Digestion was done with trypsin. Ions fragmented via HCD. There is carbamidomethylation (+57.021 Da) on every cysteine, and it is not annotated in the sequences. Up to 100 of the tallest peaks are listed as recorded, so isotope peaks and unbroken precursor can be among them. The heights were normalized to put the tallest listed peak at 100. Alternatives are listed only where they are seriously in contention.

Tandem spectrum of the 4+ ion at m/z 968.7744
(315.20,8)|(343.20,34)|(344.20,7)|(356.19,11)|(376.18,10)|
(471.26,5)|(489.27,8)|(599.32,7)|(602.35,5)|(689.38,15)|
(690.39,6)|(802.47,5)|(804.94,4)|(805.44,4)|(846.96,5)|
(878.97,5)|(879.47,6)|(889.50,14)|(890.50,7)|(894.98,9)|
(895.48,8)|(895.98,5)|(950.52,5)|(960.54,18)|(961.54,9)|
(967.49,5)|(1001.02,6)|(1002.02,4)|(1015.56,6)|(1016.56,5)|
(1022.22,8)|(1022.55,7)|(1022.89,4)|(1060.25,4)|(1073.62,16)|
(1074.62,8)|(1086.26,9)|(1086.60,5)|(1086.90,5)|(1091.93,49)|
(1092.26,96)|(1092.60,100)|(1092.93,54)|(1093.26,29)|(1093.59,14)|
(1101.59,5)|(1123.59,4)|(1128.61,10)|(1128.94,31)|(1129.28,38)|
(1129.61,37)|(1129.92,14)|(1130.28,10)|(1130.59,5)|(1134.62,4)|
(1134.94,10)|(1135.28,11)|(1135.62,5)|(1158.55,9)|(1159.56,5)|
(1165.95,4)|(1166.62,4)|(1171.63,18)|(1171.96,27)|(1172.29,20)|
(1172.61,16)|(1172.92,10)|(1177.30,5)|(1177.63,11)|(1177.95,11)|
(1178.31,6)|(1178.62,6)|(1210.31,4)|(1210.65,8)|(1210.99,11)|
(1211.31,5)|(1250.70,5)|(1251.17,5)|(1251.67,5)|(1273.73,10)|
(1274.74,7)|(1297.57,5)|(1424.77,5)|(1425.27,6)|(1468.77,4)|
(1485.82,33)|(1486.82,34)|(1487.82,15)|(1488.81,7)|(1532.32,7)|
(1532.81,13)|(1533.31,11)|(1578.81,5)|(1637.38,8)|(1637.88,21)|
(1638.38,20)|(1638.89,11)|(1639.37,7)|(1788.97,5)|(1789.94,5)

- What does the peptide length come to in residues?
  35 amino acid residues.

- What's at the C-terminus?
  K (lysine).

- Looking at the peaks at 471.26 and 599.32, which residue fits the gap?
  Taking the difference yields 128.06, in agreement with glutamine (Q), residue mass 128.06.

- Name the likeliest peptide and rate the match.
  (carb)-TVVQQPISESFLSLVRQESSKPDSLLASISLLNDK 99%

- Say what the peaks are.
  a3: 315.20
b3: 343.20
b3 isotope: 344.20
VQQ internal: 356.19
y3: 376.18
b4: 471.26
y4: 489.27
b5: 599.32
y5: 602.35
y6: 689.38
y6 isotope: 690.39
y7: 802.47
b8-NH3: 879.47
y8: 889.50
y8 isotope: 890.50
y9: 960.54
y9 isotope: 961.54
y10: 1073.62
y10 isotope: 1074.62
y30+++: 1091.93
y30+++ isotope: 1092.26
y30+++ 2nd isotope: 1092.60
y30+++ 3rd isotope: 1092.93
b31+++: 1128.61
b31+++ isotope: 1128.94
b31+++ 2nd isotope: 1129.28
b31+++ 3rd isotope: 1129.61
y31+++: 1134.62
y32+++: 1177.30
y32+++ isotope: 1177.63
y33+++: 1210.31
y33+++ isotope: 1210.65
y33+++ 2nd isotope: 1210.99
y33+++ 3rd isotope: 1211.31
y23++: 1250.70
y12: 1273.73
y12 isotope: 1274.74
y14-NH3: 1468.77
y14: 1485.82
y14 isotope: 1486.82
y14 2nd isotope: 1487.82
y14 3rd isotope: 1488.81
y28++: 1532.32
y28++ isotope: 1532.81
y28++ 2nd isotope: 1533.31
y30++: 1637.38
y30++ isotope: 1637.88
y30++ 2nd isotope: 1638.38
y30++ 3rd isotope: 1638.89